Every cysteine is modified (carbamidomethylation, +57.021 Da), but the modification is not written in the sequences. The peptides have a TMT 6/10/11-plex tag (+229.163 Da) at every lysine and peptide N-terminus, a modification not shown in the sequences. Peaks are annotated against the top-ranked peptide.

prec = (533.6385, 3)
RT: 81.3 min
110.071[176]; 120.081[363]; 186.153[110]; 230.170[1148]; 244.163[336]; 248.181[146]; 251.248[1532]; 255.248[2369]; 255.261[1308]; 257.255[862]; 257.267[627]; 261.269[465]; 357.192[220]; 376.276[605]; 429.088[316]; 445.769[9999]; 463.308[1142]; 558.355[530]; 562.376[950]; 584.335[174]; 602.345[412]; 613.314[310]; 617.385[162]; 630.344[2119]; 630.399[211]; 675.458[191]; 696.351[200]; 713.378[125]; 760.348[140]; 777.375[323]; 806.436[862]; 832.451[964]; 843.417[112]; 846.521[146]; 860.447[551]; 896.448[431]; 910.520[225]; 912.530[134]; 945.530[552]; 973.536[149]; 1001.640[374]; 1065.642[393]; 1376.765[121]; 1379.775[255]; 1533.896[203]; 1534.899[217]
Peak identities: Imm-F (120.081), tag ion (230.170), y(1) (376.276), y(2) (463.308), y(3) (562.376), a(3) (602.345), b(3)-NH3 (613.314), b(3) (630.344), y(4) (675.458), b(4)-CH4SO (713.378), b(4)-NH3 (760.348), b(4) (777.375), b(5)-CH4SO (860.447), b(6)-CH4SO (973.536)
First choice: REDM(+15.99)FIVSK [0.99]
Chemical formula: C65[13C]8H121N15[15N]2O20S
Matched intensity: 26%
Bond coverage: 6 of 8
Neutral mass: 1597.894 Da
Order not fixed by the main ion series: R1-D3

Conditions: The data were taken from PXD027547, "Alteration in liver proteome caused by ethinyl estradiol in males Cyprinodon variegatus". Source species: Cyprinodon variegatus. Digestion: trypsin. The instrument was LTQ Orbitrap Elite.